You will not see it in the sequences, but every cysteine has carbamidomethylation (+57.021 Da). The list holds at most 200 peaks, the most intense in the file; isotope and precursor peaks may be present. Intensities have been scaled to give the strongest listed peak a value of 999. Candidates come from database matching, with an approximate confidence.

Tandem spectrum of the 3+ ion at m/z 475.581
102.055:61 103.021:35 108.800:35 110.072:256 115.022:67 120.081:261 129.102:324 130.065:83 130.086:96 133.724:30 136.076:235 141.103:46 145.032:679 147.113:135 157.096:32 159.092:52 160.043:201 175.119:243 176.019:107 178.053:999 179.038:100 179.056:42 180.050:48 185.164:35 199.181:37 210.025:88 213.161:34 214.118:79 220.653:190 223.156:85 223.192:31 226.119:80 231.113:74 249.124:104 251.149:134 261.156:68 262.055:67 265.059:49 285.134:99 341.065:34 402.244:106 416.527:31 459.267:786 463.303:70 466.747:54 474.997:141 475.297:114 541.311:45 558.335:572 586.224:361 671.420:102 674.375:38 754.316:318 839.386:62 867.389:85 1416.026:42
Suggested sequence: HFADDPAIVGGVAR, probability 99%
Modifications: none
Chemical formula: C63H97N19O19
Bond coverage: 7 of 13
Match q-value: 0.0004
Measured neutral mass: 1423.721 Da
Order not shown by the fragments: H1-F2, A3-D5, P6-A7, G11-A13
Peaks accounted for: y5 = 459.267; y6 = 558.335; b5 = 586.224; b7 = 754.316; immonium F = 120.081; immonium H = 110.072; y1 = 175.119; y4 = 402.244; y7 = 671.420; b2 = 285.134; b8 = 867.389; int. VGG = 214.118; y6-NH3 = 541.311

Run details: Peptides were produced with trypsin as the protease. Instrument | Orbitrap Fusion. Multiply charged fragments may be listed at their singly charged m/z, since the data were charge-deconvoluted.